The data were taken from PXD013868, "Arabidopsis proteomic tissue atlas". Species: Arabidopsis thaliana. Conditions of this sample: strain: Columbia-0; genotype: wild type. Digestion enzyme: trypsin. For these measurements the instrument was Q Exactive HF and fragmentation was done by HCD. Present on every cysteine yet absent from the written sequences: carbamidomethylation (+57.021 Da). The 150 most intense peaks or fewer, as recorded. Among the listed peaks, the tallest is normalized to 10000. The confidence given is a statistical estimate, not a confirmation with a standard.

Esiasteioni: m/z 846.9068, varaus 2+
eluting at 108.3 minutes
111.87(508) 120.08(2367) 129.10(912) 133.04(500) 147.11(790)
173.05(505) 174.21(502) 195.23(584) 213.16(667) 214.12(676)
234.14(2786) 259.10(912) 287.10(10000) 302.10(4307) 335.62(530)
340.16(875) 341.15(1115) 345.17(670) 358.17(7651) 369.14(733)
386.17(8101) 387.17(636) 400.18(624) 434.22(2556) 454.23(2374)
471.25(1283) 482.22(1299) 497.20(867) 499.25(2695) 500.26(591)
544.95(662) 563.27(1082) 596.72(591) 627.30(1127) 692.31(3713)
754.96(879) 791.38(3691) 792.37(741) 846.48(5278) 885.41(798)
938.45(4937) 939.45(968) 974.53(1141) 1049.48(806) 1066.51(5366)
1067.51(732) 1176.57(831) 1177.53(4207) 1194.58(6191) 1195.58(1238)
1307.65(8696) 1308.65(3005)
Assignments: 147.11 [y1]; 234.14 [y2]; 434.22 [y4]; 563.27 [y5]; 692.31 [y6]; 791.38 [y7]; 938.45 [y8]; 1066.51 [y9]; 1194.58 [y10]; 1307.65 [y11]; 173.05 [b2]; 287.10 [b3]; 386.17 [b4]; 499.25 [b5]; 627.30 [b6]; 129.10 [y1-H2O]; 345.17 [y3-H2O]; 1049.48 [y9-NH3]; 1176.57 [y10-H2O]; 1177.53 [y10-NH3]; 369.14 [b4-NH3]; 482.22 [b5-NH3]; 885.41 [b8-NH3]; 259.10 [a3]; 358.17 [a4]; 471.25 [a5]; 213.16 [VL internal]; 214.12 [NV internal]; 120.08 [imm. F]; 500.26 [b5 13C]; 939.45 [y8 13C]; 1067.51 [y9 13C]; 1195.58 [y10 13C]; 1308.65 [y11 13C]
Possible peptides:
  GDNVLQQFVEEAESK (firm, 99%)
Theoretical neutral mass: 1691.8002 Da; Backbone bonds with an ion: 12 of 14; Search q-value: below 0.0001; Precursor neutral mass: 1691.799 Da; Order taken from the database: G1-D2, A12-E13